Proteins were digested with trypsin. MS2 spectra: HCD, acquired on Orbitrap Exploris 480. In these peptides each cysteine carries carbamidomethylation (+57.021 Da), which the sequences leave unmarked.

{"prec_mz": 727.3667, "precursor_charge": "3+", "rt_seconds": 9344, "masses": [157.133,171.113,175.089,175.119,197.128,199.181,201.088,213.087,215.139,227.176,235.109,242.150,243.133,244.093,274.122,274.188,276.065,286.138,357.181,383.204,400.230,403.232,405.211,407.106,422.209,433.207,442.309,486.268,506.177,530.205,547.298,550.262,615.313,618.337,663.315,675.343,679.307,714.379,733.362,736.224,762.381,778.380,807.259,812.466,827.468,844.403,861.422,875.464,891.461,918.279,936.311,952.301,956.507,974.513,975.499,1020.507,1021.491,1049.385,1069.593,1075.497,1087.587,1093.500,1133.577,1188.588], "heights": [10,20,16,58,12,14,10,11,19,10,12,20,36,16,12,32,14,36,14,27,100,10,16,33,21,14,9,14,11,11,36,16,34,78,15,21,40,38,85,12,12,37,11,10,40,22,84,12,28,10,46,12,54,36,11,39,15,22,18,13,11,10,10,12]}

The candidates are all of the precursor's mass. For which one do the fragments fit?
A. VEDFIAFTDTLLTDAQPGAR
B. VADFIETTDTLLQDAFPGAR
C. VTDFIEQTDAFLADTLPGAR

VADFIETTDTLLQDAFPGAR, labeled B.

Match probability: 0.99
Matched peaks: 171.11 [b2], 175.12 [y1], 197.13 [int. TL-H2O], 199.18 [int. LL-CO], 215.14 [int. TL], 227.18 [int. LL], 242.15 [int. LQ], 243.13 [int. IE], 244.09 [int. QD], 286.14 [b3], 383.20 [y4-NH3], 400.23 [y4], 405.21 [a4], 422.21 [y8-H2O 2+], 433.21 [b4], 547.30 [y5], 618.34 [y6], 675.34 [b6], 733.36 [y7], 844.40 [y8-NH3], 861.42 [y8], 956.51 [y9-H2O], 974.51 [y9], 1069.59 [y10-H2O], 1075.50 [b10-H2O], 1087.59 [y10], 1093.50 [b10], 1188.59 [b11-H2O]
Another precursor seems to contribute: CDMVDDAELLELVEM(+15.99)EVR, charge 3, m/z 728.00; its peaks: 274.19 [y2], 276.07 [b2], 403.23 [y3], 407.11 [b3], 506.18 [b4], 550.26 [y4], 679.31 [y5], 736.22 [b6], 778.38 [y6], 807.26 [b7], 891.46 [y7], 936.31 [b8], 1020.51 [y8], 1049.39 [b9]